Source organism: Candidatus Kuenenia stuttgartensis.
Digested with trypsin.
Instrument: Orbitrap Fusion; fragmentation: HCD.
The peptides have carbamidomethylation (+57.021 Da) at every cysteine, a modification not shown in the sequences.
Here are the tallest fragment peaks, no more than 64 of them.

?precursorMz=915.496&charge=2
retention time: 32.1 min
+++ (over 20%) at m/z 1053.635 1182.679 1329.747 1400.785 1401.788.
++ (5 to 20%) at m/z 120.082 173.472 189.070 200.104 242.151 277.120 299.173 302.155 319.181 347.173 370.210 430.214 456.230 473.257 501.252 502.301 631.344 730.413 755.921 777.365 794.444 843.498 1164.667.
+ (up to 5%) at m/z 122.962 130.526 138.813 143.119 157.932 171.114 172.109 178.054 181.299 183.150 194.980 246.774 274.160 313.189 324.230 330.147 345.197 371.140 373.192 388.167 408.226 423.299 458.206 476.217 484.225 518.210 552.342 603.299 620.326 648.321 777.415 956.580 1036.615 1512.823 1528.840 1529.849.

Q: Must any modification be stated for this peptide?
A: No modifications to list.

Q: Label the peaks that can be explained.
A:
- 502.301: y5
- 631.344: y6
- 730.413: y7
- 843.498: y8
- 956.580: y9
- 1053.635: y10
- 1182.679: y11
- 1329.747: y12
- 1400.785: y13
- 1528.840: y14
- 189.070: b2
- 302.155: b3
- 430.214: b4
- 501.252: b5
- 648.321: b6
- 777.365: b7
- 1036.615: y10-NH3
- 1164.667: y11-H2O
- 755.921: y14-H2O(2+)
- 484.225: b5-NH3
- 274.160: a3
- 473.257: a5
- 620.326: a6
- 143.119: internal GI-CO
- 171.114: internal GI
- 172.109: internal QA-CO
- 200.104: internal QA
- 242.151: internal IQ
- 277.120: internal FE
- 299.173: internal GIQ
- 313.189: internal IQA
- 324.230: internal PIL
- 347.173: internal QAF
- 370.210: internal GIQA
- 423.299: internal PILV
- 476.217: internal QAFE
- 552.342: internal PILVE
- 120.082: imm F
- 1401.788: y13 13C
- 1529.849: y14 13C

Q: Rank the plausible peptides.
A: MGIQAFEPILVEGNAIK
Confidence: very high, 99%

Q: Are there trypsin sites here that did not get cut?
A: Count: 0.

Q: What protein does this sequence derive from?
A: DNA-directed RNA polymerase subunit beta' (rpoC, Q1Q127, Kuenenia stuttgartiensis), residues 428 to 444.

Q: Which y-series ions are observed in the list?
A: y5, y6, y7, y8, y9, y10, y11, y12, y13 and y14.

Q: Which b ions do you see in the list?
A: b2, b3, b4, b5, b6 and b7.